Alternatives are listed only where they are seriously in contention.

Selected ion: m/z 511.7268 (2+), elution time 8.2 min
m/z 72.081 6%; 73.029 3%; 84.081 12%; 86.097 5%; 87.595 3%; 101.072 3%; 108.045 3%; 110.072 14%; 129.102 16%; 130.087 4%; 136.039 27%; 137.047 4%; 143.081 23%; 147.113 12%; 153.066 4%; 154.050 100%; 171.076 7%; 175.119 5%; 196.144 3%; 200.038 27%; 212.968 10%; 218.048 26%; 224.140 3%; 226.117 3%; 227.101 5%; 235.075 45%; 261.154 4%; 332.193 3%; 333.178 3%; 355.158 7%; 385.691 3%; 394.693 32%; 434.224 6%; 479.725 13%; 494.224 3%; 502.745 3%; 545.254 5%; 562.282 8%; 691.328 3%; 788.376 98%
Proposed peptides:
1. SM(+15.99)PEQTGEK	confident, 99%
Modified residues: oxidation on M2; Chemical formula: C40H67N11O18S; Theoretical neutral mass: 1021.4386 Da; Precursor error: +0.4 ppm; Cleavages seen: 6 of 8; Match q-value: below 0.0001; Order not fixed by the main ion series: S1-M2, G7-E8
Peak identities:
m/z 72.081 6% (n/a); 73.029 3% (n/a); 84.081 12% (immonium K-NH3); 86.097 5% (n/a); 87.595 3% (n/a); 101.072 3% (immonium Q); 108.045 3% (n/a); 110.072 14% (n/a); 129.102 16% (y1-H2O); 130.087 4% (y1-NH3); 136.039 27% (n/a); 137.047 4% (n/a); 143.081 23% (n/a); 147.113 12% (y1); 153.066 4% (n/a); 154.050 100% (n/a); 171.076 7% (b2-CH4SO); 175.119 5% (n/a); 196.144 3% (n/a); 200.038 27% (n/a); 212.968 10% (n/a); 218.048 26% (n/a); 224.140 3% (n/a); 226.117 3% (n/a); 227.101 5% (n/a); 235.075 45% (b2); 261.154 4% (n/a); 332.193 3% (n/a); 333.178 3% (y3); 355.158 7% (int. PEQ); 385.691 3% (y7-H2O^2); 394.693 32% (y7^2); 434.224 6% (y4); 479.725 13% (prec-CH4SO^2); 494.224 3% (n/a); 502.745 3% (n/a); 545.254 5% (y5-NH3); 562.282 8% (y5); 691.328 3% (y6); 788.376 98% (y7)

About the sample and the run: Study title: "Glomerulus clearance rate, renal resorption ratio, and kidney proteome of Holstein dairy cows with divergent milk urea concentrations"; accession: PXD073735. The biological source of the sample is Bos taurus. Experimental condition: strain: German Holstein; material: kidney cortex and medulla; medium: total mixed ration, 15% crude protein. Digested with trypsin. Instrument | Q Exactive HF.